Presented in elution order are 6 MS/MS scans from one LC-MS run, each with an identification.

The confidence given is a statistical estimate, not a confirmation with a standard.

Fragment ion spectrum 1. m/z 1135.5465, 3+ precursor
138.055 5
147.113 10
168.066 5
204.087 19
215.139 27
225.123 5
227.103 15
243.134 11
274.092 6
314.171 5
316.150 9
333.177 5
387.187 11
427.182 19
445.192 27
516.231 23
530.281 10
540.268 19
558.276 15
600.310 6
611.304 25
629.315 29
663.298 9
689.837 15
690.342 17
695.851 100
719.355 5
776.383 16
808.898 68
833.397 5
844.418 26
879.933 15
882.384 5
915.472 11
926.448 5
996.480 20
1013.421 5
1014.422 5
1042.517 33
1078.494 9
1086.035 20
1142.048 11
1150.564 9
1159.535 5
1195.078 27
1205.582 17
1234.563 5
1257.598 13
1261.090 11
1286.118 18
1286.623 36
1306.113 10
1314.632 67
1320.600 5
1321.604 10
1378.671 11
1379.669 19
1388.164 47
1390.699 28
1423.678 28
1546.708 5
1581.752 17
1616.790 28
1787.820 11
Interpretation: EISDLAFGGSQQSPEVAAPEPPGSHPVGTLDADK selected as M+1 (confidence 90%)
Stretches of unproven order: E1-I2, S3-D4, S10-Q12, P14-E15, P19-E20, P21-H25, P26-V27, G28-D31, A32-D33
Peak identities:
- y14^2, 695.851
- y16^2, 808.898
- y27^2, 1314.632
- y28^2, 1388.164
- y26^2 iso1, 1286.623
- y21^2, 1042.517
- b6, 629.315
- y14, 1390.699
- y16, 1616.790
- y29^2, 1423.678
- b4, 445.192
- a2, 215.139
- y17^2, 844.418
- b6-H2O, 611.304
- y22^2, 1086.035
- b4-H2O, 427.182
- b5-H2O, 540.268
- y26^2, 1286.118
- y24-NH3^2, 1205.582
- b7, 776.383
- b5, 558.276
- y18^2, 879.933
- PE internal, 227.103
- y25^2, 1257.598
- b2, 243.134
- y9, 915.472
- SDLA internal, 387.187
- a5, 530.281
- y1, 147.113
- b13 iso1, 1321.604
- y27-NH3^2, 1306.113
- y3-NH3, 316.150
- y3, 333.177
- b13, 1320.600
- b15, 1546.708
- b2-H2O, 225.123
- y7, 719.355
- b8, 833.397

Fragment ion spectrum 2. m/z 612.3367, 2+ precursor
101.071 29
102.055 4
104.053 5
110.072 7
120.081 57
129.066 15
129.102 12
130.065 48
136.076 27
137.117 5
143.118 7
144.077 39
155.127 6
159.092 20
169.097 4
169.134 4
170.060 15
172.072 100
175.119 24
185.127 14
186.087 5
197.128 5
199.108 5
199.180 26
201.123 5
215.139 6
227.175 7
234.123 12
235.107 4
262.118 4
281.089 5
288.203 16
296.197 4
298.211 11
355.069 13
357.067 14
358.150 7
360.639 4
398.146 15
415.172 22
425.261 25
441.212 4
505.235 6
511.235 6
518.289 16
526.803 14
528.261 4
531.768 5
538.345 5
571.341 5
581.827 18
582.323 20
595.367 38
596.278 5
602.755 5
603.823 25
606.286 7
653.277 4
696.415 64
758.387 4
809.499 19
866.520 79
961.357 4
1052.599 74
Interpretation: (+43.01)-QWGLTGIHLR (confidence 99%)
Stretches of unproven order: none
Peak identities:
- b1, 172.072
- y8, 866.520
- y9, 1052.599
- y6, 696.415
- a1, 144.077
- y5, 595.367
- immonium Q, 101.071
- precursor-NH3^2, 603.823
- y3, 425.261
- y1, 175.119
- b3, 415.172
- immonium W, 159.092
- y7, 809.499
- y2, 288.203
- y9-NH3^2, 518.289
- b3-NH3, 398.146
- y9^2, 526.803
- b2, 358.150
- immonium H, 110.072
- b4-NH3, 511.235
- LT internal, 215.139
- LT-H2O internal, 197.128
- y4, 538.345
- b4, 528.261

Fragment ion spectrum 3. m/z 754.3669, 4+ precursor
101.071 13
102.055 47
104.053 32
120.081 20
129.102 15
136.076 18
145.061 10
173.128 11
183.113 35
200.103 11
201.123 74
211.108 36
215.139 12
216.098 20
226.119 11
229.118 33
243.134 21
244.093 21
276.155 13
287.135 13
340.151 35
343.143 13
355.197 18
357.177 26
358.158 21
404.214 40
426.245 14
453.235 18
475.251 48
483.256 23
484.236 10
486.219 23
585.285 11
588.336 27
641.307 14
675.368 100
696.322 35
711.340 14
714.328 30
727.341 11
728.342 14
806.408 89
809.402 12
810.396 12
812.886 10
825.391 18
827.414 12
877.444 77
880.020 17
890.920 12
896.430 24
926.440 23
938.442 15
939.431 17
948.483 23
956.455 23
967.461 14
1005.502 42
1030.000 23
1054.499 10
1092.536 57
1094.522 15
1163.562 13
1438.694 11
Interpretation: EVELNELEPEKQPMNAASGAAMSLAGAEK (confidence 99%)
Stretches of unproven order: E1-V2, L4-N5, P9-Q12, P13-N15, G26-A27, E28-K29
Peak identities:
- y7, 675.368
- y8, 806.408
- y9, 877.444
- a2, 201.123
- y12, 1092.536
- y5, 475.251
- a1, 102.055
- y11, 1005.502
- y4, 404.214
- b2-H2O, 211.108
- b6-H2O, 696.322
- b3-H2O, 340.151
- b2, 229.118
- immonium M, 104.053
- b6, 714.328
- y6, 588.336
- ELN internal, 357.177
- PEKQ internal, 483.256
- y10, 948.483
- b8, 956.455
- b16^2, 926.440
- y21^2, 1030.000
- ELNE internal, 486.219
- b3, 358.158
- EL internal, 243.134
- NE internal, 244.093
- ASG internal, 216.098
- b4-H2O, 453.235
- b14-NH3^2, 825.391
- PEK internal, 355.197
- b8-NH3, 939.431
- y1-H2O, 129.102
- b8-H2O, 938.442
- y22^2, 1094.522
- b12-NH3^2, 711.340
- immonium Q, 101.071
- AASG internal, 287.135
- y13, 1163.562
- PMN internal, 343.143
- y2, 276.155
- b7-NH3, 810.396
- EL-CO internal, 215.139
- b7, 827.414
- b7-H2O, 809.402
- b15^2, 890.920
- QP internal, 226.119
- b12, 1438.694
- GAA internal, 200.103
- b5, 585.285
- SG internal, 145.061

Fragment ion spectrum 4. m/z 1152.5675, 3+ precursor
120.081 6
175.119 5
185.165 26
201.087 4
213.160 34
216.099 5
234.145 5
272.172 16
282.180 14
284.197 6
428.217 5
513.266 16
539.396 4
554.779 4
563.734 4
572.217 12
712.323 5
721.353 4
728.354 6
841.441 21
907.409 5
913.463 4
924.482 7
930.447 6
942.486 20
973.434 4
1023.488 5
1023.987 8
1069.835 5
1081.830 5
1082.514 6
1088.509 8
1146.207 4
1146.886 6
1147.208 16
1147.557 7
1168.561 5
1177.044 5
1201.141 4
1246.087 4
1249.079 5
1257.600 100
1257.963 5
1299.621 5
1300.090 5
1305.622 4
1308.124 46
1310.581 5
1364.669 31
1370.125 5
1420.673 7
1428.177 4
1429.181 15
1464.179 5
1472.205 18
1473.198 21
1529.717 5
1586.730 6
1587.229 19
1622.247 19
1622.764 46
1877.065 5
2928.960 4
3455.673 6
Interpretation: LVANDSQLTPLEEWSNNRGPVEVADNMELSK (confidence 90%)
Stretches of unproven order: L1-V2, S6-Q7, P10-E13, S15-V23, A24-D25, N26-L29, S30-K31
Peak identities:
- y22^2, 1257.600
- y23^2, 1308.124
- b2, 213.160
- y24^2, 1364.669
- a2, 185.165
- b8, 841.441
- b9, 942.486
- y28^2 iso1, 1587.229
- y29^2, 1622.247
- y26^2, 1472.205
- b5, 513.266
- y18^2 iso1, 1023.987
- b9-H2O, 924.482
- b3, 284.197
- y28^2, 1586.730
- precursor, 3455.673
- precursor-NH3^3, 1146.886
- b7, 728.354
- y17^2, 930.447
- y23-NH3^2, 1299.621
- y18^2, 1023.488
- y8, 907.409
- y2, 234.145
- y27^2, 1529.717
- y22-NH3^2, 1249.079
- SQ internal, 216.099
- y6, 721.353

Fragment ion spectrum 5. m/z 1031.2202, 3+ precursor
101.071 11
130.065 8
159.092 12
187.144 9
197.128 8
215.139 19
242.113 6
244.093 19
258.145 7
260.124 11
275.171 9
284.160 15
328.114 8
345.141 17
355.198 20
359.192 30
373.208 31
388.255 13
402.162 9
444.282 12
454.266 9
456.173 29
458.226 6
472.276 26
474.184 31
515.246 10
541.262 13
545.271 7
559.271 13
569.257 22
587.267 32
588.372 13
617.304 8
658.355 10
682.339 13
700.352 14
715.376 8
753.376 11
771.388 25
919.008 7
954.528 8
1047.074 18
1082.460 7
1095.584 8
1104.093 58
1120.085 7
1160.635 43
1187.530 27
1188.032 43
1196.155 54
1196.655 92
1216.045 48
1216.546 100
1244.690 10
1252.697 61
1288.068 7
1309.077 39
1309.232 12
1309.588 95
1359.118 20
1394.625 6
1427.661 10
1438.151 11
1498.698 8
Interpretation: ETDQILAINGQALDQTITHQQAISILQK selected as M+1 (confidence 90%)
Stretches of unproven order: E1-Q4, G10-Q11, L13-I23, S24-I25, Q27-K28
Peak identities:
- y22^2 iso1, 1196.655
- y23^2, 1252.697
- y20^2, 1104.093
- y22^2, 1196.155
- y21^2, 1160.635
- b5, 587.267
- b4, 474.184
- b4-H2O, 456.173
- b7, 771.388
- b5-H2O, 569.257
- y19^2, 1047.074
- TDQ internal, 345.141
- b6, 700.352
- y5, 588.372
- a5, 559.271
- y3, 388.255
- b6-H2O, 682.339
- y24^2, 1309.232
- b7-H2O, 753.376
- immonium Q, 101.071
- y2, 275.171
- y20-NH3^2, 1095.584
- y17^2, 954.528
- b3-H2O, 328.114
- y2-NH3, 258.145
- y16^2, 919.008
- TDQI internal, 458.226

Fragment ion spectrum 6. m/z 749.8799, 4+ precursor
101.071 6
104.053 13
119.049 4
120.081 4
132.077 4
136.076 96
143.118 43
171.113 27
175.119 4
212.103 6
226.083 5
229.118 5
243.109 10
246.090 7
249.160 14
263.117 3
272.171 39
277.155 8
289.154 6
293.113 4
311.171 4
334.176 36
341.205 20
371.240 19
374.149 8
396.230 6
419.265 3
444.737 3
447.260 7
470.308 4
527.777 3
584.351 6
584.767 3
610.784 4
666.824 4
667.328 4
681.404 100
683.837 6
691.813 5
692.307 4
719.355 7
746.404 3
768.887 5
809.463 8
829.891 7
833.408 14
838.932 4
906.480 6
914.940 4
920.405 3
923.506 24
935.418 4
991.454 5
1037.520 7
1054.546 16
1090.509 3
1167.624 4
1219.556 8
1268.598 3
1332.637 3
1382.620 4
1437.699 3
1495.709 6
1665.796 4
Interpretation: AVYLGELPHDQDVVEYIMNQPNVVPR selected as M+1 (confidence 90%)
Stretches of unproven order: A1-V2, G5-L7, P8-V13
Peak identities:
- y6, 681.404
- immonium Y, 136.076
- a2, 143.118
- y2, 272.171
- b3, 334.176
- b2, 171.113
- y8, 923.506
- y6^2, 341.205
- y3, 371.240
- y9, 1054.546
- b15^2, 833.408
- YL-CO internal, 249.160
- immonium M, 104.053
- NQ internal, 243.109
- MNQ internal, 374.149
- YL internal, 277.155
- y7, 809.463
- MN internal, 246.090
- b13^2, 719.355
- y9-NH3, 1037.520
- b4, 447.260
- y8-NH3, 906.480
- y5, 584.351
- PN internal, 212.103
- immonium Q, 101.071
- b14^2, 768.887
- VE internal, 229.118
- b16^2, 914.940
- y4, 470.308
- PNV internal, 311.171
- y1, 175.119
- b15, 1665.796
- EY internal, 293.113
- y10, 1167.624
- a4, 419.265
- y9^2, 527.777
- b7, 746.404
- b13, 1437.699

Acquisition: The biological material was derived from Homo sapiens. Sample details: material: cells; strain: 143B.TK- and its rho0 derivative (mixed); method: SILAC labelling, Q Exactive; silac mix: rho0 cells versus parental 143B.TK- cells. The proteins were cleaved with trypsin. Fragmented using HCD.